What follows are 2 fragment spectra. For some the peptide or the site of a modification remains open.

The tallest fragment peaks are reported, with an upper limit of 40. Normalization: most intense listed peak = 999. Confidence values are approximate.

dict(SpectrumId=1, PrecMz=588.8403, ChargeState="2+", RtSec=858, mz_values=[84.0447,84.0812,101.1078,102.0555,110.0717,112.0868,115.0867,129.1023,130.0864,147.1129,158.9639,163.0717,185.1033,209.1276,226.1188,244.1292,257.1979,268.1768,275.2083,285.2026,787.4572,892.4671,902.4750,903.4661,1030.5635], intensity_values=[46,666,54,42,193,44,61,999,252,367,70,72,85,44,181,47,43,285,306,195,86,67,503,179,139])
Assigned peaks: 147.1129 [y1 +K]; 275.2083 [y2 +K]; 892.4671 [y7]; 285.2026 [b2 +KR]; 787.4572 [b6]; 902.4750 [b7 +D]; 1030.5635 [b8 +K]; 129.1023 [y1-H2O]; 130.0864 [y1-NH3]; 257.1979 [y2-H2O]; 268.1768 [b2-NH3]; 101.1078 [a1]; 244.1292 [internal-DK]; 84.0447 [Imm-E-H2O]; 84.0812 [Imm-K-NH3]; 102.0555 [Imm-E]; 112.0868 [Imm-R-NH3]
Best candidate: KRPIYEDKK, probability 99%
Modified residues: none
Calculated mass: 1175.6663 Da
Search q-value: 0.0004

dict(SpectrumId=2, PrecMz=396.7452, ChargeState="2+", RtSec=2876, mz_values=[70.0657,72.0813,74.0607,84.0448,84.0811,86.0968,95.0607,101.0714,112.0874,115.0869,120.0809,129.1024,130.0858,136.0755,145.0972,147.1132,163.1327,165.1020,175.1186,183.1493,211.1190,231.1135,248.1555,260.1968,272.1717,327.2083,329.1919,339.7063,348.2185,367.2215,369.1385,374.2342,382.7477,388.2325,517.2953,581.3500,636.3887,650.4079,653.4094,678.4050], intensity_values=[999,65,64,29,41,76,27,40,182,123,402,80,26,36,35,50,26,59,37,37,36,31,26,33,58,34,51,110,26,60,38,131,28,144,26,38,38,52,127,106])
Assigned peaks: 175.1186 [y1 +R]; 329.1919 [y3 +PG]; 636.3887 [y6 +PPL]; 272.1717 [b5-H2O(2+)]; 388.2325 [parent-NH3(2+)]; 70.0657 [Imm-P]; 86.0968 [Imm-L/I]; 112.0874 [Imm-R-NH3]
Best candidate: RPPLPGR, probability 45%

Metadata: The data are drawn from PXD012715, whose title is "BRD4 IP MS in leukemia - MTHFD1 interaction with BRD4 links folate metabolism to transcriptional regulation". The origin of the sample is Homo sapiens. The sample: strain: MV4-11; material: nuclear extract of leukemia cells; treatment: IgG control pull-down; extract: BRD4 immunopurification, on-bead digest. Protease for the digest: trypsin. Measured on Q Exactive (HCD).